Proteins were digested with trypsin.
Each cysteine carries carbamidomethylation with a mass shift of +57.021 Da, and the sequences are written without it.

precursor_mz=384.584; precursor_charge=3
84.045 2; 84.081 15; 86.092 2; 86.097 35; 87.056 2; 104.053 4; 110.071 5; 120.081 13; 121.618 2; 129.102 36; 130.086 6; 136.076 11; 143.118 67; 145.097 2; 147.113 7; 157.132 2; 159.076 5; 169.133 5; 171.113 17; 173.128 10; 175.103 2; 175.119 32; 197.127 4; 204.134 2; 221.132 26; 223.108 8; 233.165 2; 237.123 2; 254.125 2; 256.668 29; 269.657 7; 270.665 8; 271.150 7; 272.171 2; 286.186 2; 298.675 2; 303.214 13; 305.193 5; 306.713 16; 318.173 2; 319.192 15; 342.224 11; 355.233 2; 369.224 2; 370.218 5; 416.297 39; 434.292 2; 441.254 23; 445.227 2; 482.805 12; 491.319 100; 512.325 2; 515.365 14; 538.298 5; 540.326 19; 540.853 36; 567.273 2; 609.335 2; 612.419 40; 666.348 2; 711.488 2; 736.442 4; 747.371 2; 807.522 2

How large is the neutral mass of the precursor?
1150.730 Da [(m/z − 1.00728) × 3].

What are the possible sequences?
1. AVNRVPVLKR, probability 99%

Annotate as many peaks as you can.
y1 at 175.119, y2 at 303.214, y3 at 416.297, y4 at 515.365, y5 at 612.419, y5^2+ at 306.713, y6 at 711.488, y8^2+ at 491.319, y9^2+ at 540.853, b2 at 171.113, b4 at 441.254, b4^2+ at 221.132, b5 at 540.326, b5^2+ at 270.665, b6^2+ at 319.192, b7 at 736.442, y2-NH3 at 286.186, y8-NH3^2+ at 482.805, a2 at 143.118, internal-VP-CO at 169.133, internal-VP at 197.127, internal-NR at 271.150, internal-VNR at 370.218, imm. K-NH3 at 84.081, imm. L/I at 86.097, imm. N at 87.056